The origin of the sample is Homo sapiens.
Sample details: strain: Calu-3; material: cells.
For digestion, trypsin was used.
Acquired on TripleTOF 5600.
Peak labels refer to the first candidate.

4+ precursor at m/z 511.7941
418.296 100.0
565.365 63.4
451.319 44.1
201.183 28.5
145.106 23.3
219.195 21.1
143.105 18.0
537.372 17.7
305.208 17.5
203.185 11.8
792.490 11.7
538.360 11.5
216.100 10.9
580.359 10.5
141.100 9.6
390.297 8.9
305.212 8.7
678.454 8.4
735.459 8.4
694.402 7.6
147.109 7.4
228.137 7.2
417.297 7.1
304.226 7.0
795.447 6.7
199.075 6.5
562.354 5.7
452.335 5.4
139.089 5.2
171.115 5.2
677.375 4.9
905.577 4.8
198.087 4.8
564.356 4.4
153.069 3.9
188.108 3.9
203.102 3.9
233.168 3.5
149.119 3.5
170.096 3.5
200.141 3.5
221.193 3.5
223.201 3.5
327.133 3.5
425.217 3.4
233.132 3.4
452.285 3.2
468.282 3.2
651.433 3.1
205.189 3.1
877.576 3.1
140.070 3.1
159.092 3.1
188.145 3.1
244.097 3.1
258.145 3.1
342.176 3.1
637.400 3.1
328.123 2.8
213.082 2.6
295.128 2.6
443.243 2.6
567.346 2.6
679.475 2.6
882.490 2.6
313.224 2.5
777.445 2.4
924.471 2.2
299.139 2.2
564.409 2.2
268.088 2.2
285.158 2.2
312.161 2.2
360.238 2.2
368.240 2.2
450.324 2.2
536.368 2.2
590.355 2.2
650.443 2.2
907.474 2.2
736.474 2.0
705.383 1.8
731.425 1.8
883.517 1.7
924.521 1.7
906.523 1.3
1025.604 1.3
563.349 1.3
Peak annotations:
- y1, 451.319
- y2, 580.359
- y3, 694.402
- y4, 795.447
- b1, 418.296
- b2, 565.365
- b3, 678.454
- b5, 792.490
- b6, 905.577
- y2-H2O, 562.354
- y3-NH3, 677.375
- y4-H2O, 777.445
- y5-NH3, 907.474
- a1, 390.297
- a2, 537.372
- a6, 877.576
- internal GLN, 285.158
- internal GGLN, 342.176
- tag ion, 305.212
Proposed sequence: (itraq8)-LFIGGLNTETNEK(itraq8)
Conf.: confident
Other possibilities: -
Modified residues: an iTRAQ 8-plex tag on the N-terminus and an iTRAQ 8-plex tag on K13 | Formula: C77[13C]14H150N22[15N]2O28 | Calculated monoisotopic mass: 2043.1462 Da | Intensity explained: 47% | Bond coverage: 9 of 12 | Observed mass: 2043.147 Da | Order not shown by the fragments: N7-E9